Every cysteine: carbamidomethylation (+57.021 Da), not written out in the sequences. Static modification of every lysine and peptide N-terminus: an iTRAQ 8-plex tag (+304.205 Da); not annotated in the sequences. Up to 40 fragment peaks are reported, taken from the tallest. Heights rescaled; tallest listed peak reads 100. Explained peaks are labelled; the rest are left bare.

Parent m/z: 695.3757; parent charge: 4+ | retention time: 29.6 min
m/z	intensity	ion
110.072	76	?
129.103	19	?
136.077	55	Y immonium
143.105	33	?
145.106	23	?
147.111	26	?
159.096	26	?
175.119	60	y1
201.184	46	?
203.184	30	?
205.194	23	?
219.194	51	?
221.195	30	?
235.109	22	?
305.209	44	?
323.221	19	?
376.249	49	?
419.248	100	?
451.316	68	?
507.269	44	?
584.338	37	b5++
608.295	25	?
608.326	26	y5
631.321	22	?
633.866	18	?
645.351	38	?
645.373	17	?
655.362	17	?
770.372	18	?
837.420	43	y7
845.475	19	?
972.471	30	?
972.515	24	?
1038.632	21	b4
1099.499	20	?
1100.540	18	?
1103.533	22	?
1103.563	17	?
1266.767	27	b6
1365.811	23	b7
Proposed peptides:
1. TAKEEVVTTLNFTQAQYAR [90%]
PTMs: only the fixed ones; Monoisotopic mass: 2777.5173 Da; Source protein: Unconventional myosin-Ia (MYO1A, A0ABI7Y613); Residues: 431-449; Taxon: Felis catus

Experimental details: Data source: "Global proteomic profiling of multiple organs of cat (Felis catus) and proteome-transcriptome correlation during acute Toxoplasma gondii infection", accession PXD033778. Species of origin: Felis catus. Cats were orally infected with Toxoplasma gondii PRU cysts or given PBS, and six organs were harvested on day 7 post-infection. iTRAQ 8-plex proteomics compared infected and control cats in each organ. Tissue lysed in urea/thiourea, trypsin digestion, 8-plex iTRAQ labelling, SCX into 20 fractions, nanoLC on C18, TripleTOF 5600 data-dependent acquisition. Sample details: time: 7 days post-infection. The protease used was trypsin. MS used: TripleTOF 5600.